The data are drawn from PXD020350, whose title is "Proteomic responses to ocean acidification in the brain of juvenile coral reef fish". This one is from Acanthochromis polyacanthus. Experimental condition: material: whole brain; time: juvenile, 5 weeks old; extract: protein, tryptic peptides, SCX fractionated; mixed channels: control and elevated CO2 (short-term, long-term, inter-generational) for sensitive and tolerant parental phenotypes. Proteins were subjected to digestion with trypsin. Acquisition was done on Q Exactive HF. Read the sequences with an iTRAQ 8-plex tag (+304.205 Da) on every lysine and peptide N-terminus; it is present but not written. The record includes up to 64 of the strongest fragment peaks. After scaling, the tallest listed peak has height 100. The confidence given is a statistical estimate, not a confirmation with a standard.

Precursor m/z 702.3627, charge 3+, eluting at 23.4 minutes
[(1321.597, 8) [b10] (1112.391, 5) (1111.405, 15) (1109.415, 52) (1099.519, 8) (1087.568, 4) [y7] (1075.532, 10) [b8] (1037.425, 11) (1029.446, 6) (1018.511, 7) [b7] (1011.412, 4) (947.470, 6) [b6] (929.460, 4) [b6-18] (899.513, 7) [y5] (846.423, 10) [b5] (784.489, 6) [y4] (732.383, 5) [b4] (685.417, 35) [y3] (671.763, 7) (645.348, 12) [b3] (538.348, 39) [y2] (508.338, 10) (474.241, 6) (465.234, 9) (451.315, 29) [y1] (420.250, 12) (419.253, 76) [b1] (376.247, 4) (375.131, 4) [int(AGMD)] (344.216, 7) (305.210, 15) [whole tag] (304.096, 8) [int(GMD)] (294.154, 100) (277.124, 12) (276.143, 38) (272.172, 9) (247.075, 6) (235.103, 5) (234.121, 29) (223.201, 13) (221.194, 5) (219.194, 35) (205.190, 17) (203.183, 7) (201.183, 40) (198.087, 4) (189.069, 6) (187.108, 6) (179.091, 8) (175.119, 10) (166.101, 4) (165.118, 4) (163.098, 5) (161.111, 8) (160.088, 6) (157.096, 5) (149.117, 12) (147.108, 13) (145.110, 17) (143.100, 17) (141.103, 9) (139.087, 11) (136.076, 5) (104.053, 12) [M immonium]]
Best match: NPESNTAGMDVFSK, 0.99
Modified residues: only the fixed ones
Formula: C76[13C]14H145N23[15N]2O30S
Calculated mass: 2104.0720 Da
From protein: Chloride intracellular channel protein (A0A3Q1FQ41)
Protein positions: 101-114
Organism: Acanthochromis polyacanthus
Observed mass: 2104.066 Da
Order taken from the database: P2-E3